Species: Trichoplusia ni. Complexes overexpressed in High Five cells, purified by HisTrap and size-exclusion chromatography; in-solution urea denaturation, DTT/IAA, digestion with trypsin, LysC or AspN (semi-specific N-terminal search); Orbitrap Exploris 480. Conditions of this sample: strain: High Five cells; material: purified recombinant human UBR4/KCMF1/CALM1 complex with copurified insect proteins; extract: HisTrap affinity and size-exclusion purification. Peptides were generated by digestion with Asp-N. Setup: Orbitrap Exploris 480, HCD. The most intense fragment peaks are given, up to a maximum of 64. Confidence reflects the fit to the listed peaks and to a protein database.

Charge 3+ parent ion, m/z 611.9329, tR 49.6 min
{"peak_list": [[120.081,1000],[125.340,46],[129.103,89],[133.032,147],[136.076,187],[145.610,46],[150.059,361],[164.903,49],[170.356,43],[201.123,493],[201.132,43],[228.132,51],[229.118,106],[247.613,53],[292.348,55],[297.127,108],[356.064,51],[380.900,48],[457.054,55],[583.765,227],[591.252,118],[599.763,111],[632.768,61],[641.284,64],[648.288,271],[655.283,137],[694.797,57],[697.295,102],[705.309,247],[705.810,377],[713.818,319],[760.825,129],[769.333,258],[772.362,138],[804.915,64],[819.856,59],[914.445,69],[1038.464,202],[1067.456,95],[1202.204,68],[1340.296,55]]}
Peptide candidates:
* DLSANRDEHQENQFM - 0.99
PTMs: none
Formula: C74H112N24O29S
Theoretical neutral mass: 1832.7748 Da
Precursor error: +1.1 ppm
Backbone bonds with an ion: 8 of 14
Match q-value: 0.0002
Protein's organism: Trichoplusia ni
Identified fragments: 120.081 [imm F]; 150.059 [y1]; 201.123 [a2]; 229.118 [b2]; 297.127 [y2]; 583.765 [b10(2+)]; 648.288 [b11(2+)]; 705.309 [b12(2+)]; 705.810 [b12(2+) isotope]; 760.825 [b13-17(2+)]; 769.333 [b13(2+)]; 772.362 [b7]; 1038.464 [b9]